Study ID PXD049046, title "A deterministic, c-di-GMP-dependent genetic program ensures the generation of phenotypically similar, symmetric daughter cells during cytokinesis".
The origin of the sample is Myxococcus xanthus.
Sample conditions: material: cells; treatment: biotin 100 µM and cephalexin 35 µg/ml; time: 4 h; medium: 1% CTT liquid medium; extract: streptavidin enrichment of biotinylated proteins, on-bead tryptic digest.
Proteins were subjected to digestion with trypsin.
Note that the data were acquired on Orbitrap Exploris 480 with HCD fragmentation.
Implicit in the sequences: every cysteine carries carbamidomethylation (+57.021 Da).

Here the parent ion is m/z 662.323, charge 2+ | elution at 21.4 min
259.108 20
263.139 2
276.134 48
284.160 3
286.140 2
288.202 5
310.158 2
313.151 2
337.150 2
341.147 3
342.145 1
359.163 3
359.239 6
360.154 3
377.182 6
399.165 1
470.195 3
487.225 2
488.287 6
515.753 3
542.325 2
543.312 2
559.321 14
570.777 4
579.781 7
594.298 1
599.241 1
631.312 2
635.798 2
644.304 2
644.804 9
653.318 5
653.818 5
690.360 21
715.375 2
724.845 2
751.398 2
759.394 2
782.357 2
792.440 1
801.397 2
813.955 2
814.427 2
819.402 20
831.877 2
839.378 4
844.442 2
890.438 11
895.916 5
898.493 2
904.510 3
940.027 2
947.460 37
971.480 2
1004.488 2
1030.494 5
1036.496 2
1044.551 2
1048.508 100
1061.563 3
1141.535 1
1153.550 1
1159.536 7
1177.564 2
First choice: FQTGAEMAEALR 99%
Modified residues: none | Elemental formula: C56H90N16O19S | Monoisotopic mass: 1322.6289 Da | Matched intensity: 77% | Cleavages seen: 9 of 11 | Measured neutral mass: 1322.631 Da | Order taken from the database: F1-Q2, L11-R12
Identified fragments: 259.108 b2-17, 276.134 b2, 288.202 y2, 359.239 y3, 360.154 b3-17, 377.182 b3, 487.225 b5-18, 488.287 y4, 515.753 y10-18(2+), 559.321 y5, 579.781 y11-18(2+), 653.318 precursor-18(2+), 653.818 precursor-18(2+) iso1, 690.360 y6, 801.397 y7-18, 819.402 y7, 890.438 y8, 947.460 y9, 1030.494 y10-18, 1048.508 y10, 1159.536 y11-17